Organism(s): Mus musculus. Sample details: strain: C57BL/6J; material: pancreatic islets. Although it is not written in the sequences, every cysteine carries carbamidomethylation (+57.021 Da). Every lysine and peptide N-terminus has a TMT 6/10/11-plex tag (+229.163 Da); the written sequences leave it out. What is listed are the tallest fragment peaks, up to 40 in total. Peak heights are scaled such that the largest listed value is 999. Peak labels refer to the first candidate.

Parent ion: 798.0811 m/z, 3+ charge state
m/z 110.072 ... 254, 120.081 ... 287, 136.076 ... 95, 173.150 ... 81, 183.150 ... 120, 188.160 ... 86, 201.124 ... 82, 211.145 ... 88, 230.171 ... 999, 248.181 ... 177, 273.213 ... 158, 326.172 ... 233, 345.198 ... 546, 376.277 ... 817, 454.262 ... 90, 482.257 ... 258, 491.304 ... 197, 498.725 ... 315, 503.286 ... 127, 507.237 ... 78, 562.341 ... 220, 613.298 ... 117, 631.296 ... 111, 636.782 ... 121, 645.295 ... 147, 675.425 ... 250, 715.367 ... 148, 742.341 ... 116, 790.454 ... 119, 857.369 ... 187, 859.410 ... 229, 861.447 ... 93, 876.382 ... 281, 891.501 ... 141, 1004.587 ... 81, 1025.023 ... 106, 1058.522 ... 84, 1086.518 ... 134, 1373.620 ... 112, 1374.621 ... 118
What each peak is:
m/z 376.28: y1
m/z 491.30: y2
m/z 562.34: y3
m/z 675.43: y4
m/z 790.45: y5
m/z 891.50: y6
m/z 1004.59: y7
m/z 345.20: b1
m/z 482.26: b2
m/z 613.30: b3
m/z 742.34: b4
m/z 857.37: b5
m/z 507.24: b6^2+
m/z 645.30: b8^2+
m/z 859.41: b12^2+
m/z 498.73: b6-NH3^2+
m/z 636.78: b8-NH3^2+
m/z 454.26: a2
m/z 110.07: immonium H
m/z 120.08: immonium F
m/z 230.17: tag ion
Proposed peptide: DHMEDRFEVLTDLAN(deam)K
Assignment confidence: 0.99
Modifications: deamidation on N15 | Chemical formula: C98[13C]8H168N24[15N]2O34S | Calculated mass: 2391.2146 Da | Explained intensity: 70% | Bond coverage: 14 of 15 | Protein match: Protein phosphatase 1L (Ppm1l, Q8BHN0) | Protein positions: 103-118 | Organism: Mus musculus